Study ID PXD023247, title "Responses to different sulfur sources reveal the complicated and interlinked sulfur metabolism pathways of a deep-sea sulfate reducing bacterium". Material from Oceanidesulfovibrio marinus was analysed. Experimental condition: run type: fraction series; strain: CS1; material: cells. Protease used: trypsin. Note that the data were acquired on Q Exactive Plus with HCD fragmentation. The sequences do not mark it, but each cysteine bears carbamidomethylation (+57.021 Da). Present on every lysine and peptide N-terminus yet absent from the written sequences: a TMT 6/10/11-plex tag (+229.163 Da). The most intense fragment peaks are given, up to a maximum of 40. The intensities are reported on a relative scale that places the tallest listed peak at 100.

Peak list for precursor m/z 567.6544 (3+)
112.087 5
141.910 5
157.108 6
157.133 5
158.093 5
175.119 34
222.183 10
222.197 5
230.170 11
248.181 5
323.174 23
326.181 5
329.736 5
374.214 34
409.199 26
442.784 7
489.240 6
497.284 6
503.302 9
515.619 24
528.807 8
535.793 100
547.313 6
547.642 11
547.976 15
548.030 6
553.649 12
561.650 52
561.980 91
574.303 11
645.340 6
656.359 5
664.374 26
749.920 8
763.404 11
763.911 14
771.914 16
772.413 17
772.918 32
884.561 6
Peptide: AKPEGDRDQAR
Confidence: 0.99
Molecular formula: C65[13C]8H123N21[15N]2O23
Share of listed intensity explained: 53%
Backbone bonds with an ion: 6 of 10
Observed mass: 1699.941 Da
Residues whose order the peaks leave open: A1-K2, P3-E4, G5-D6, Q9-A10
Assigned peaks: 175.119 [y1]; 374.214 [y3]; 489.240 [y4]; 645.340 [y5]; 323.174 [y5++]; 409.199 [y7++]; 329.736 [b2++]; 884.561 [b4]; 442.784 [b4++]; 528.807 [b6++]; 664.374 [b8++]; 763.911 [b10++]; 157.108 [y1-H2O]; 158.093 [y1-NH3]; 561.650 [parent-H2O+++]; 561.980 [parent-NH3+++]; 112.087 [imm R-NH3]; 230.170 [whole tag]